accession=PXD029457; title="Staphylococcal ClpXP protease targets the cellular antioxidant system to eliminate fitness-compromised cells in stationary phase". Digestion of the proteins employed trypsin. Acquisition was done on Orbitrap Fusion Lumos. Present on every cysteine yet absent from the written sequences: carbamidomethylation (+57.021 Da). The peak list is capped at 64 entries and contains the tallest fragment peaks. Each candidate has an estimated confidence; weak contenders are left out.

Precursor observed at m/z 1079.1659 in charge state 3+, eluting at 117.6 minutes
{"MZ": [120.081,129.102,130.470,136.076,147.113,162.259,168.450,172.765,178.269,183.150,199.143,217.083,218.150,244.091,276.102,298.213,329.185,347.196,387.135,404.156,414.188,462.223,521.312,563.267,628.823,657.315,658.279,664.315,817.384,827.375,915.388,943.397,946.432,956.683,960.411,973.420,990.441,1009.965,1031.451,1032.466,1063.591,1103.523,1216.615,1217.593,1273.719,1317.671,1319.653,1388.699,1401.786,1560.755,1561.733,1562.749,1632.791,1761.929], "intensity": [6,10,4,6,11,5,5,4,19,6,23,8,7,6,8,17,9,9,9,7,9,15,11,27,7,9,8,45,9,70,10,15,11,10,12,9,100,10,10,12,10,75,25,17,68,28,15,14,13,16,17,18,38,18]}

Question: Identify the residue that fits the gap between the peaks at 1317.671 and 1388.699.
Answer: The separation is 71.028, consistent with alanine (A) at residue mass 71.037.

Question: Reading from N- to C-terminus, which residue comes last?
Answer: It is lysine (K).

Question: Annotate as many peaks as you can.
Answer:
y_1+ +K	147.113
y_2+ +A	218.150
y_3+ +E	347.196
y_4+ +D	462.223
y_5+ +T	563.267
y_6+ +T	664.315
y_7+ +Y	827.375
y_7++	414.188
y_8+ +Y	990.441
y_9+ +L	1103.523
y_10+ +L	1216.615
y_11+ +T	1317.671
y_12+ +A	1388.699
y_14+ +GD	1560.755
b_10+	960.411
b_11+ +A	1031.451
y_1-H2O+	129.102
y_3-H2O+	329.185
y_8-NH3+	973.420
b_10-NH3+	943.397
int DT	217.083
int AGD	244.091
int QM(+15.99)	276.102
Imm-Y	136.076

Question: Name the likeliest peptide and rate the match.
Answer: AAMNADTDGLAGLQQM(+15.99)AGDATLLYYTTDEAK
Confidence: 0.90
Could also be: AAM(+15.99)NADTDGLAGLQQMAGDATLLYYTTDEAK - 0.05
Positional isomers that this scan does not fully resolve.

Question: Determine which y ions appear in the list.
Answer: y1, y2, y3, y4, y5, y6, y7, y8, y9, y10, y11, y12 and y14.

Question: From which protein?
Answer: 1,4-dihydroxy-2-naphthoyl-CoA synthase (menB, Q99V48), residues 222 to 252.

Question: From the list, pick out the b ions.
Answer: b10 and b11.